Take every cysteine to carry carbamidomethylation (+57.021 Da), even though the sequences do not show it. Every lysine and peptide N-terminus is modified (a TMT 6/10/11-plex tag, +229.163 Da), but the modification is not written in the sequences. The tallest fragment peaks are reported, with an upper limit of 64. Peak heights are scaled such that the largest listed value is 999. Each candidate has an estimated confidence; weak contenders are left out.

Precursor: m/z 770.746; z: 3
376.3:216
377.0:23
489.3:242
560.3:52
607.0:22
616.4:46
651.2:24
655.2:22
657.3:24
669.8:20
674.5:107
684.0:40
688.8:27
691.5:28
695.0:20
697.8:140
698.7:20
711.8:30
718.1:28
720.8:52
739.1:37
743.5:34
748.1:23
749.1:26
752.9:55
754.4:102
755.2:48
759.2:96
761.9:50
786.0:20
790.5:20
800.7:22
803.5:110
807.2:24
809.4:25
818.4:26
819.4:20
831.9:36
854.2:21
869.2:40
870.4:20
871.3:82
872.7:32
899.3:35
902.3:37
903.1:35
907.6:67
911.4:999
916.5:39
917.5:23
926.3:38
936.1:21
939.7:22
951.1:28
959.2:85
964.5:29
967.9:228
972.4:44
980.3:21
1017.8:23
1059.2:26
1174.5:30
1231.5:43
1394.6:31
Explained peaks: 911.4 b15++, 489.3 y2, 967.9 b16++, 376.3 y1, 697.8 b11++, 803.5 y5, 674.5 y4, 754.4 b12++, 959.2 b16-H2O++, 871.3 b6, 560.3 y3, 616.4 b10++, 972.4 b7, 1231.5 b10, 916.5 y6, 1394.6 b11, 1174.5 b9, 657.3 y4-NH3, 917.5 y6 iso1, 669.8 y10++
Proposed peptide: LNGEDITSDGYLENALK [confident, 99%]
Modifications: only the fixed ones
Monoisotopic mass: 2309.2157 Da
Cleavages seen: 10 of 16
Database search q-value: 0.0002
Species: Mus musculus
Precursor neutral mass: 2309.216 Da

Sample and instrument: The sample under study is from Mus musculus. Recorded for this sample: material: liver; strain: Collaborative Cross inbred strains (mixed); mixed: 10 Collaborative Cross mice of both sexes plus pooled reference channel. Enzyme: trypsin. Tandem mass spectra were obtained on Orbitrap Fusion Lumos by means of CID fragmentation. Low-resolution MS/MS; allow 0.5 m/z on fragment masses.